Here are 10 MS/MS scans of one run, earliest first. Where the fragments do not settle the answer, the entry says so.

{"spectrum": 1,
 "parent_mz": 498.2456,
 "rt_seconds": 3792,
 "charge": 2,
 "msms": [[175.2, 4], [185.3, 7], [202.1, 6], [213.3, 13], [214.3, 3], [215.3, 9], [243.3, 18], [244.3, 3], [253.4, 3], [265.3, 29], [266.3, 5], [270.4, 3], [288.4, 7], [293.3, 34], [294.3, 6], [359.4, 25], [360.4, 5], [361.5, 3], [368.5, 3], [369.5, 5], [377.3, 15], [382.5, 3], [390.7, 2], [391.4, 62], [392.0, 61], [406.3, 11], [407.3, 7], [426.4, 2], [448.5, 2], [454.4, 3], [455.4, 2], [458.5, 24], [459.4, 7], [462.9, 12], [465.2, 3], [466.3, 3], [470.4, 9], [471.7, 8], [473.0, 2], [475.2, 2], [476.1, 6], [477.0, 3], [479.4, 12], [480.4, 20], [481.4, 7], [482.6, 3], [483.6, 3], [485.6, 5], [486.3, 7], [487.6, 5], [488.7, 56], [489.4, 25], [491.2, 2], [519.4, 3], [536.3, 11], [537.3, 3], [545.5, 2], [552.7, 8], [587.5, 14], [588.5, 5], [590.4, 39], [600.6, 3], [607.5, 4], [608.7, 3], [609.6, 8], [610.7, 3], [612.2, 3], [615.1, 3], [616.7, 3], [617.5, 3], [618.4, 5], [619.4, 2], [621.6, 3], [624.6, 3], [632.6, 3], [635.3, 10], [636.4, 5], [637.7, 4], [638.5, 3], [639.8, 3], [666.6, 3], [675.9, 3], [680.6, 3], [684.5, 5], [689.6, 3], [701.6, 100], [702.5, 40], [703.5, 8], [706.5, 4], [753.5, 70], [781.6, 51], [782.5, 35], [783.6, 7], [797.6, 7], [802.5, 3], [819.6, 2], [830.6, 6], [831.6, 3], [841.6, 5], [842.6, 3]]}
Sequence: none found

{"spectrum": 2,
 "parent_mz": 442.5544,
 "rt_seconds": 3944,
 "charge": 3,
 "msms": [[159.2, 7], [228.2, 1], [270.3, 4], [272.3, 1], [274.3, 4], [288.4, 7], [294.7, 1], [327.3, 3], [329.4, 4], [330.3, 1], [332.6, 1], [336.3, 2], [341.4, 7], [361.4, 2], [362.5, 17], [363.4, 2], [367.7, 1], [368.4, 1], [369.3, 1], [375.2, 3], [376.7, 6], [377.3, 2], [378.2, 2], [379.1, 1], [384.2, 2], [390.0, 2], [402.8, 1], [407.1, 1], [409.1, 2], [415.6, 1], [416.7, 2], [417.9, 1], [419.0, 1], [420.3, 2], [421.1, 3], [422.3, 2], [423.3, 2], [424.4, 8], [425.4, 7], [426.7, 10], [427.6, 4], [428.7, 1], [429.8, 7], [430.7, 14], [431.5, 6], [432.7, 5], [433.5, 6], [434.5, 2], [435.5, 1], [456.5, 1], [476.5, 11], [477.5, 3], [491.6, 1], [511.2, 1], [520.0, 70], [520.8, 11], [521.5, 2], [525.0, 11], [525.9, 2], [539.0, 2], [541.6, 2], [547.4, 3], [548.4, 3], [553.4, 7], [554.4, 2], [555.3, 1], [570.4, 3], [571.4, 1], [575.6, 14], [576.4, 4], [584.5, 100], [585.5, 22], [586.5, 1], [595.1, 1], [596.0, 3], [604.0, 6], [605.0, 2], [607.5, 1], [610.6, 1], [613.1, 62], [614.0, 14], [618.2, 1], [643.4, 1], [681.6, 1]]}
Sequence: TGESVEFVC[Carbamidomethyl]K[Methyl]R
Probability correct: 0.65
Other possibilities: TGESVEFVC[Carbamidomethyl]KR[Methyl] (prob. 0.20)
Positional isomers that this scan does not fully resolve.
Fragment annotation (top candidate):
362.5 → y5²⁺
426.7 → y6²⁺
476.5 → y7²⁺
520.0 → y8²⁺
584.5 → y9²⁺
613.1 → y10²⁺
375.2 → b4

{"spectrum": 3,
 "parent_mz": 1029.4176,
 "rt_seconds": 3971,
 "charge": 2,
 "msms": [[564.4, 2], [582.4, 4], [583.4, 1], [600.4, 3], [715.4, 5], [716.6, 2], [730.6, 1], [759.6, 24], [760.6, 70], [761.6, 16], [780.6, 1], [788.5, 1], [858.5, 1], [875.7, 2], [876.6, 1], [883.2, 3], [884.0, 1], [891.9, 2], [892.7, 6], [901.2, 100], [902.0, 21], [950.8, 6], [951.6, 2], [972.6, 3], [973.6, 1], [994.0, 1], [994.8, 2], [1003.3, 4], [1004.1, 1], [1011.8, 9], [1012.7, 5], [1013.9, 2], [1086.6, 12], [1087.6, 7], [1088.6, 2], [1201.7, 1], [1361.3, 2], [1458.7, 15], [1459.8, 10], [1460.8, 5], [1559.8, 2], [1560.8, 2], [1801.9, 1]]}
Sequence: GTVPGSTPC[Carbamidomethyl]DPNSGSC[Propionamide]YC[Carbamidomethyl]K
Probability correct: 0.70
Fragment annotation:
788.5 → y6
1086.6 → y9
1458.7 → y12
1559.8 → y13
901.2 → y16²⁺
950.8 → y17²⁺
600.4 → b7
891.9 → y16-H2O²⁺
582.4 → b7-H2O
583.4 → b7-H2O iso1
1087.6 → y9 iso1
1459.8 → y12 iso1

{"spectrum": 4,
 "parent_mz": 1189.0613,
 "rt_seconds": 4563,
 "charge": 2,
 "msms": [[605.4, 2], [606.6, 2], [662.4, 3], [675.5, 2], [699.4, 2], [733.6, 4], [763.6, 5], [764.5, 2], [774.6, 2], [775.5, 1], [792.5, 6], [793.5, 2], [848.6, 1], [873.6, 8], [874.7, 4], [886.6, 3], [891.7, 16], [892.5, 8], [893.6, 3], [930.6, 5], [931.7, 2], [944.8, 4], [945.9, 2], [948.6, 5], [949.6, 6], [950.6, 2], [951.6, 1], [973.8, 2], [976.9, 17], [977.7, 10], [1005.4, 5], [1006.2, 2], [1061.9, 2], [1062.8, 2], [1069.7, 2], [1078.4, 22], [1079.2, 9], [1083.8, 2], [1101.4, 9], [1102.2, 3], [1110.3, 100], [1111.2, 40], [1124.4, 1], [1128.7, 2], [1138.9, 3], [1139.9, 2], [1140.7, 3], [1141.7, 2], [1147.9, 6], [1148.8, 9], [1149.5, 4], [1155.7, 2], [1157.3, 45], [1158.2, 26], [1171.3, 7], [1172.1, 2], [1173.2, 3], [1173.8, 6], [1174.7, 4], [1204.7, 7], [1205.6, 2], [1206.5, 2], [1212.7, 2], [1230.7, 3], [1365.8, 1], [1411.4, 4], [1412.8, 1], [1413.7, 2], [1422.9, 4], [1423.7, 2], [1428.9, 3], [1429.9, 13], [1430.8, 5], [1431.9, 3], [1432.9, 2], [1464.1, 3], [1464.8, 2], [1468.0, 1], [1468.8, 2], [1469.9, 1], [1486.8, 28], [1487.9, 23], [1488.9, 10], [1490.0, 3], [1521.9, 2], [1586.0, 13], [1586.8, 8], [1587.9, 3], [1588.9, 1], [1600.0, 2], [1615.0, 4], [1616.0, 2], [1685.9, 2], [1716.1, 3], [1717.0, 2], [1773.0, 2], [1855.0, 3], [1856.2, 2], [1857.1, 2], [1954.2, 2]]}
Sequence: TGPP[Oxidation]GPP[Oxidation]GVVGPQGPTGETGPM[Oxidation]GER
Probability correct: 0.45
Other possibilities: TGPP[Oxidation]GPP[Oxidation]GVVGPQGPTGETGP[Oxidation]MGER (prob. 0.20)
Positional isomers that this scan does not fully resolve.
Fragment annotation (top candidate):
605.4 → y5
662.4 → y6
763.6 → y7
949.6 → y9
1204.7 → y12
1429.9 → y14
1486.8 → y15
1586.0 → y16
1855.0 → y19
976.9 → y20²⁺
1005.4 → y21²⁺
1110.3 → y23²⁺
1138.9 → y24²⁺
792.5 → b9
891.7 → b10
948.6 → b11
1173.8 → b13
1428.9 → b16
1615.0 → b18
1716.1 → b19
1773.0 → b20
1101.4 → y23-H2O²⁺
774.6 → b9-H2O
873.6 → b10-H2O
930.6 → b11-H2O
775.5 → b9-H2O iso1
793.5 → b9 iso1
874.7 → b10-H2O iso1
950.6 → y9 iso1
1174.7 → b13 iso1
1205.6 → y12 iso1
1430.8 → y14 iso1
1487.9 → y15 iso1
1586.8 → y16 iso1
1616.0 → b18 iso1
1717.0 → b19 iso1
1856.2 → y19 iso1

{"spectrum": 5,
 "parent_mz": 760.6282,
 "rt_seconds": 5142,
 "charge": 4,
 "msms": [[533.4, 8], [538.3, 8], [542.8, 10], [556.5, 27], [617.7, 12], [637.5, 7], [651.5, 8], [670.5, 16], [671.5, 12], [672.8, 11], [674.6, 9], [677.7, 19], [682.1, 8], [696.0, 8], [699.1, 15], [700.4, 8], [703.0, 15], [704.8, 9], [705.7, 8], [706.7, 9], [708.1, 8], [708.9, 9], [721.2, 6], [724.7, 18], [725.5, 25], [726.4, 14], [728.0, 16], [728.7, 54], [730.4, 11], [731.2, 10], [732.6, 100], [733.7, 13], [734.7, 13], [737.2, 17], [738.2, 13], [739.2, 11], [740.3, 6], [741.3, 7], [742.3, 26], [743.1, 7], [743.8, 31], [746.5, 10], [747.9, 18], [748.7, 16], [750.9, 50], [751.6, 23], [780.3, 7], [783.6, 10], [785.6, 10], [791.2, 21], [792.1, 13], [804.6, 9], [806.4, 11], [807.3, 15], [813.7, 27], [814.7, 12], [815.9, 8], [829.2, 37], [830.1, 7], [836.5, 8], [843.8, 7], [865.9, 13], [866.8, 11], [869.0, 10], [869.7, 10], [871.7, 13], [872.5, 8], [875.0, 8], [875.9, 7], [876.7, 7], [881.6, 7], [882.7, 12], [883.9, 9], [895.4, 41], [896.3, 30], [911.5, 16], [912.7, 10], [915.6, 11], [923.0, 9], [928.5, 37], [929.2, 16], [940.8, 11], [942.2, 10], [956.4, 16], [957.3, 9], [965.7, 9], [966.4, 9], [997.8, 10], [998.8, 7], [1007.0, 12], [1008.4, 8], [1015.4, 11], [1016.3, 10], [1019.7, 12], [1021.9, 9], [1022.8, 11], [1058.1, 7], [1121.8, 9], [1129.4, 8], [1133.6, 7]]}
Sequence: EKVAQLEAQC[Carbamidomethyl]QEPC[Propionamide]KDTVQIHDITGK
Probability correct: 0.70
Fragment annotation:
533.4 → y5
670.5 → y6
783.6 → y7
911.5 → y8
813.7 → y14²⁺
942.2 → y16²⁺
1121.8 → y19²⁺
829.2 → y21³⁺
895.4 → y23³⁺
928.5 → y24³⁺
556.5 → b5
708.1 → b12²⁺
843.8 → b14²⁺

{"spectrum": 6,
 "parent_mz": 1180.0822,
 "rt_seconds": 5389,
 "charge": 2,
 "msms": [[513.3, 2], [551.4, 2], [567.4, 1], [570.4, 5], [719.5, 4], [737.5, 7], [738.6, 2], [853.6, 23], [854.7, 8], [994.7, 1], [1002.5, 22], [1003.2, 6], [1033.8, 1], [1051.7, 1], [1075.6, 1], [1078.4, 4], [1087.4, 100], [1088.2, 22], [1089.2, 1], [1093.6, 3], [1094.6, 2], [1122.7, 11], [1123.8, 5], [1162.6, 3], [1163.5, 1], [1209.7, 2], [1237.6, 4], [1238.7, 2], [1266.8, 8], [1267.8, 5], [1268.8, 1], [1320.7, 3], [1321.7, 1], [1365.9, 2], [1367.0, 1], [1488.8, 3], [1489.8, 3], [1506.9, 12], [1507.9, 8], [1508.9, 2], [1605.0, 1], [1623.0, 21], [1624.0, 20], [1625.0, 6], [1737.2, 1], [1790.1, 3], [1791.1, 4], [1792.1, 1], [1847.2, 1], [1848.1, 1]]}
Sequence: GEP[Oxidation]GPP[Oxidation]GLP[Oxidation]GSVGSP[Oxidation]GVP[Oxidation]GIGPP[Oxidation]GAR
Probability correct: 0.35
Fragment annotation:
570.4 → y6
853.6 → y9
1122.7 → y12
1266.8 → y14
1623.0 → y18
1002.5 → y22²⁺
1087.4 → y24²⁺
737.5 → b8
1093.6 → b12
1237.6 → b14
1506.9 → b17
1790.1 → b20
719.5 → b8-H2O
1488.8 → b17-H2O
1489.8 → b17-NH3
738.6 → b8 iso1
854.7 → y9 iso1
1094.6 → b12 iso1
1123.8 → y12 iso1
1238.7 → b14 iso1
1267.8 → y14 iso1
1507.9 → b17 iso1
1624.0 → y18 iso1
1791.1 → b20 iso1

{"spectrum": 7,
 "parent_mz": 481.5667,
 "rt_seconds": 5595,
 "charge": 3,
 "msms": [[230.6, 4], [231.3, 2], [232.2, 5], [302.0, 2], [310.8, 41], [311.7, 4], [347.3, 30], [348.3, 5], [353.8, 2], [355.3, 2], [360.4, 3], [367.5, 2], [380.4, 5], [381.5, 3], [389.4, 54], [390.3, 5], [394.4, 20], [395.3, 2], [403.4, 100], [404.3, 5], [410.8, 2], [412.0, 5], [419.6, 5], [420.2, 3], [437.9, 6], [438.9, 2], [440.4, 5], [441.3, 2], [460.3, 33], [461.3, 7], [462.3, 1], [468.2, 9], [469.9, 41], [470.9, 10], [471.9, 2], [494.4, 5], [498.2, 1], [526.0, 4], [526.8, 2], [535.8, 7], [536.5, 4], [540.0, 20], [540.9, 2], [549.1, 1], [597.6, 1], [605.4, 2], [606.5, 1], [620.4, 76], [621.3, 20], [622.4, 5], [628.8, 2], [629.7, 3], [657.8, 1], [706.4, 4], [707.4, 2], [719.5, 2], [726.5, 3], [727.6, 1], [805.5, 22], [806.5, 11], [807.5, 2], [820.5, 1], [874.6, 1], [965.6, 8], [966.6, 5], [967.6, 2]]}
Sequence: EGWIHTVC[Carbamidomethyl]IN[Deamidated]GR
Probability correct: 0.90
Fragment annotation:
232.2 → y2
347.3 → y3
460.3 → y4
620.4 → y5
310.8 → y5²⁺
719.5 → y6
360.4 → y6²⁺
410.8 → y7²⁺
535.8 → y9²⁺
468.2 → b4-H2O
706.4 → b6-H2O
805.5 → b7-H2O
403.4 → b7-H2O²⁺
965.6 → b8-H2O
540.0 → b9-H2O²⁺
461.3 → y4 iso1
621.3 → y5 iso1
707.4 → b6-H2O iso1
806.5 → b7-H2O iso1
966.6 → b8-H2O iso1

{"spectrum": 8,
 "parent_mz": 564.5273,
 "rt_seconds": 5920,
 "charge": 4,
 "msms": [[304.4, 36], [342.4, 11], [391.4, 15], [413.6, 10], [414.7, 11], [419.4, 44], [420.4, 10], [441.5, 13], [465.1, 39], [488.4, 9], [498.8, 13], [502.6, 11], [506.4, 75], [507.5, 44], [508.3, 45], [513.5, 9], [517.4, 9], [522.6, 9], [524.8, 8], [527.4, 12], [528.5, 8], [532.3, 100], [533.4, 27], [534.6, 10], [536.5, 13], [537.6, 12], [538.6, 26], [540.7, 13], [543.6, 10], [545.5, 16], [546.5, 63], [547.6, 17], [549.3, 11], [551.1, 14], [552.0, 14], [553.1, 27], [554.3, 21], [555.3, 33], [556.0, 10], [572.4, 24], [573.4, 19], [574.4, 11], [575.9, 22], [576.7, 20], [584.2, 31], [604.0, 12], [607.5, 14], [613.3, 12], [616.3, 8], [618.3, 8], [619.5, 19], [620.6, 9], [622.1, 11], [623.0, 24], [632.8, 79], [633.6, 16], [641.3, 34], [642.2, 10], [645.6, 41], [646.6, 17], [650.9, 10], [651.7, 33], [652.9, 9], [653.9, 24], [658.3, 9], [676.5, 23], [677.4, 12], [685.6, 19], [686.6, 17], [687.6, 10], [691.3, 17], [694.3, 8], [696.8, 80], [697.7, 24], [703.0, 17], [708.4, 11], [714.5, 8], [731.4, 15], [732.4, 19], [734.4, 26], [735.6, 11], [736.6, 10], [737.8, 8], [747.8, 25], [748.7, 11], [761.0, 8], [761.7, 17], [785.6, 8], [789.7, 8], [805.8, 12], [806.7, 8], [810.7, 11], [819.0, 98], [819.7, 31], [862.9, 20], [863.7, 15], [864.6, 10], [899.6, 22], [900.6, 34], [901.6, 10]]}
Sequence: IRELEGHISDLQ[Deamidated]EDLDSER
Probability correct: 0.65
Other possibilities: IR[Deamidated]ELEGHISDLQEDLDSER (prob. 0.05); IRELEGHISDLQEDLDSER picked at isotope +1 (prob. 0.05)
Fragment annotation (top candidate):
304.4 → y2
391.4 → y3
506.4 → y4
619.5 → y5
734.4 → y6
641.3 → b5
575.9 → b10²⁺
632.8 → b11²⁺
696.8 → b12²⁺
465.1 → b12³⁺
761.7 → b13²⁺
508.3 → b13³⁺
819.0 → b14²⁺
546.5 → b14³⁺
584.2 → b15³⁺
651.7 → b17³⁺
620.6 → y5 iso1
642.2 → b5 iso1
735.6 → y6 iso1

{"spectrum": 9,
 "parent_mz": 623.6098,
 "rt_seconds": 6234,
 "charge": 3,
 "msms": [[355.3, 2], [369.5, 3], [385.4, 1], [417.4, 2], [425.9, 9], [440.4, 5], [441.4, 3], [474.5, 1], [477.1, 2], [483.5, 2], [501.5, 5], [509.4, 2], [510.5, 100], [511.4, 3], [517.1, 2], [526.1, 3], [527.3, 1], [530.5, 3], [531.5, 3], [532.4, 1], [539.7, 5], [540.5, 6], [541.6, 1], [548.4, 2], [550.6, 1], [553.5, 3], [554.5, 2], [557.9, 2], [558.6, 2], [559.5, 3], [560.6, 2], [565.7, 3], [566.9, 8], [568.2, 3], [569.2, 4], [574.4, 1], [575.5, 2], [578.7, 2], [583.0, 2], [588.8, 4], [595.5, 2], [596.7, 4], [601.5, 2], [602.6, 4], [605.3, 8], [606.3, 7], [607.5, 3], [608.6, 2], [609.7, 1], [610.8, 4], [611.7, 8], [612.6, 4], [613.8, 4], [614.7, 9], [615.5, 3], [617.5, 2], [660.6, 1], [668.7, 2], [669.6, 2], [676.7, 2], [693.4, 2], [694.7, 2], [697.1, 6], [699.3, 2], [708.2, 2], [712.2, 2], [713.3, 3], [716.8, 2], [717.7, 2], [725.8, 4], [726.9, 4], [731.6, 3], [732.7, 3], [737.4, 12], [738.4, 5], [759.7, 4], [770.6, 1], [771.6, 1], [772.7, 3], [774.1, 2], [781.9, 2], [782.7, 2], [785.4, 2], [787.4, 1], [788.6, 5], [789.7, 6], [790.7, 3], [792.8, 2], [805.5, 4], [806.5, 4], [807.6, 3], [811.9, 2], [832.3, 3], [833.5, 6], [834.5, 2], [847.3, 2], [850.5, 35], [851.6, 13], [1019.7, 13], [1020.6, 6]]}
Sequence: SC[Carbamidomethyl]DNPYIPN[Deamidated]GDYSPLR
Probability correct: 0.60
Fragment annotation:
1019.7 → y9
510.5 → y9²⁺
566.9 → y10²⁺
737.4 → b6
850.5 → b7
425.9 → b7²⁺
738.4 → b6 iso1
851.6 → b7 iso1
1020.6 → y9 iso1

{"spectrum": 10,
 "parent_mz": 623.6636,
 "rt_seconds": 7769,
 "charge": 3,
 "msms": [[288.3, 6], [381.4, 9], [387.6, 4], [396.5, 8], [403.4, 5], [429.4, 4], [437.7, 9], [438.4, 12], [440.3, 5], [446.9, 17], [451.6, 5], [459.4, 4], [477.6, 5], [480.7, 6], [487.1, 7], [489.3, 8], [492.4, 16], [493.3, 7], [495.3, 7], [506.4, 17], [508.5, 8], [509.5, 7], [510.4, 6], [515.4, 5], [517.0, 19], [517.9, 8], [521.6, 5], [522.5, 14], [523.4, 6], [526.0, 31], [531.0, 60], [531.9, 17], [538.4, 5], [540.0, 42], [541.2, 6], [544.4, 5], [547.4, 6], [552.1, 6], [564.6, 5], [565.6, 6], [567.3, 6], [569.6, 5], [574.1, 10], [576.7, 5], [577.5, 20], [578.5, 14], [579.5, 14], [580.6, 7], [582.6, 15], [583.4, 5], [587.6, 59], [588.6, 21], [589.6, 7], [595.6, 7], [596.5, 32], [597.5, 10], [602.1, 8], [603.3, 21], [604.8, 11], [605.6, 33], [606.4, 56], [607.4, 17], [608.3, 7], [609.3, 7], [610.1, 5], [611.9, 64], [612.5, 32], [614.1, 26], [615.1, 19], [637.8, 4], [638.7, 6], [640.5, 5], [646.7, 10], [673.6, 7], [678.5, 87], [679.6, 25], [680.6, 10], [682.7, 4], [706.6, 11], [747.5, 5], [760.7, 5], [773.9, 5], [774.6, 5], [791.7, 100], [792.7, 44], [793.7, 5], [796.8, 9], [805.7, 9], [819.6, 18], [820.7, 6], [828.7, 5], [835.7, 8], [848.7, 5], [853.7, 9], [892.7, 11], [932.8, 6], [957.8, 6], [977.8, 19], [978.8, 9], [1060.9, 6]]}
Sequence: YGRNQGN[Deamidated]TWLTAFVLK
Probability correct: 0.45
Other possibilities: YGRN[Deamidated]QGNTWLTAFVLK (prob. 0.30); YGRNQ[Deamidated]GNTWLTAFVLK (prob. 0.05)
Positional isomers that this scan does not fully resolve.
Fragment annotation (top candidate):
506.4 → y4
577.5 → y5
678.5 → y6
791.7 → y7
977.8 → y8
892.7 → b8
446.9 → b8²⁺
596.5 → b10²⁺
805.7 → b14²⁺
587.6 → b10-H2O²⁺
531.0 → b9-H2O²⁺ or y9-H2O²⁺
540.0 → y9²⁺ or b9²⁺
679.6 → y6 iso1
792.7 → y7 iso1
978.8 → y8 iso1

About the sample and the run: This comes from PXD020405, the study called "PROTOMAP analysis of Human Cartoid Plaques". The sample is from Homo sapiens. The sample: material: carotid atherosclerotic plaque tissue; clinical group: carotid atherosclerosis; method: SDS-PAGE in-gel tryptic digest, label-free LC-MS/MS; fraction: gel band 2. The peptides result from digestion with trypsin. The technique used to fragment the peptides was CID. Expect fragment mass errors of up to 0.5 m/z.